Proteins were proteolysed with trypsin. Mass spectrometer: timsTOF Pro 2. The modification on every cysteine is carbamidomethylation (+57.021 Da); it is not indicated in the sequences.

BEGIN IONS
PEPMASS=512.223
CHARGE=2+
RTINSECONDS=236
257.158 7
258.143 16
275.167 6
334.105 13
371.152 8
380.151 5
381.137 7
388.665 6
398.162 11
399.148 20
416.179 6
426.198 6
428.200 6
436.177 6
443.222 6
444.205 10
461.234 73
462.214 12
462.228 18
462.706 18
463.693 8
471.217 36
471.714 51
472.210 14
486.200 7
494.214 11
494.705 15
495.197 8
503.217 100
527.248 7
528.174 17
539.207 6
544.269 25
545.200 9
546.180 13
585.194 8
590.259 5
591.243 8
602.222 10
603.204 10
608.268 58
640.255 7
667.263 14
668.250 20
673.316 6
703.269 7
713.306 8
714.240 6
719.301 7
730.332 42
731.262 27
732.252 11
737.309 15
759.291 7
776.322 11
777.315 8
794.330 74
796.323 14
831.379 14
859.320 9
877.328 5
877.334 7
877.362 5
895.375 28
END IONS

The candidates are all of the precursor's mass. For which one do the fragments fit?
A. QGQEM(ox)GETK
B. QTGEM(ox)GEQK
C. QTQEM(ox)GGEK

B; QTGEM(ox)GEQK.

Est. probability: 0.99
Assigned peaks:
- 275.167: y2 +QK
- 461.234: y4 +GE
- 608.268: y5 +M(ox)
- 737.309: y6 +E
- 794.330: y7 +G
- 895.375: y8 +T
- 416.179: b4
- 877.334: b8
- 257.158: y2-H2O
- 258.143: y2-NH3
- 443.222: y4-H2O
- 444.205: y4-NH3
- 544.269: y5-CH4SO
- 590.259: y5-H2O
- 591.243: y5-NH3
- 673.316: y6-CH4SO
- 719.301: y6-H2O
- 730.332: y7-CH4SO
- 776.322: y7-H2O
- 777.315: y7-NH3
- 388.665: y7-H2O²⁺
- 831.379: y8-CH4SO
- 877.362: y8-H2O
- 398.162: b4-H2O
- 399.148: b4-NH3
- 545.200: b5-H2O
- 546.180: b5-NH3
- 602.222: b6-H2O
- 603.204: b6-NH3
- 731.262: b7-H2O
- 732.252: b7-NH3
- 859.320: b8-H2O
- 503.217: prec-H2O²⁺
- 334.105: int. GEM(ox)